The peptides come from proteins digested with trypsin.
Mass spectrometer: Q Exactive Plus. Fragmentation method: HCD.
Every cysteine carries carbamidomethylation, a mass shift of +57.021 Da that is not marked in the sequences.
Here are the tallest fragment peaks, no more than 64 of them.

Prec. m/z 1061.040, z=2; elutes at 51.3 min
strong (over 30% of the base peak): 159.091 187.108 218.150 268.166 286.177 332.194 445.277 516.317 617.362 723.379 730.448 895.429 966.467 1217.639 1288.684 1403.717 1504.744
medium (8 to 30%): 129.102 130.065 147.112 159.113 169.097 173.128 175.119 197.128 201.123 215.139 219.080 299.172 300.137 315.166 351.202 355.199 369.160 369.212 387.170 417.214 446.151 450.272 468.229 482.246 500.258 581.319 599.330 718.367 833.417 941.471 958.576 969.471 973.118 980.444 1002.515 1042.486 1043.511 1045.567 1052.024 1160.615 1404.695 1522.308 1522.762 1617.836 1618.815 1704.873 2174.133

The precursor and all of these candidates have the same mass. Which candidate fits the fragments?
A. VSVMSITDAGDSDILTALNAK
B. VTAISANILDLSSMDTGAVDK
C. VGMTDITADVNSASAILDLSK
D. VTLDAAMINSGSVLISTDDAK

Which one? A, VSVMSITDAGDSDILTALNAK. Totals of matched b and y ions: 18 for A, 2 for B, 2 for C and 3 for D.

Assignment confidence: very strong, 99%
Peak annotations:
* 129.102 = y1-H2O
* 147.112 = y1
* 159.113 = a2
* 169.097 = b2-H2O
* 187.108 = b2
* 197.128 = internal IT-H2O
* 201.123 = y2-NH3
* 215.139 = internal IT
* 218.150 = y2
* 219.080 = internal MS
* 268.166 = b3-H2O
* 286.177 = b3
* 299.172 = internal ALN
* 315.166 = y3-NH3
* 332.194 = y3
* 417.214 = b4
* 445.277 = y4
* 516.317 = y5
* 599.330 = b6-H2O
* 617.362 = y6
* 730.448 = y7
* 833.417 = b8
* 1002.515 = y20-H2O++
* 1052.024 = precursor-H2O++
* 1160.615 = y11
* 1217.639 = y12
* 1288.684 = y13
* 1403.717 = y14
* 1504.744 = b15
* 1617.836 = y16
* 1704.873 = y17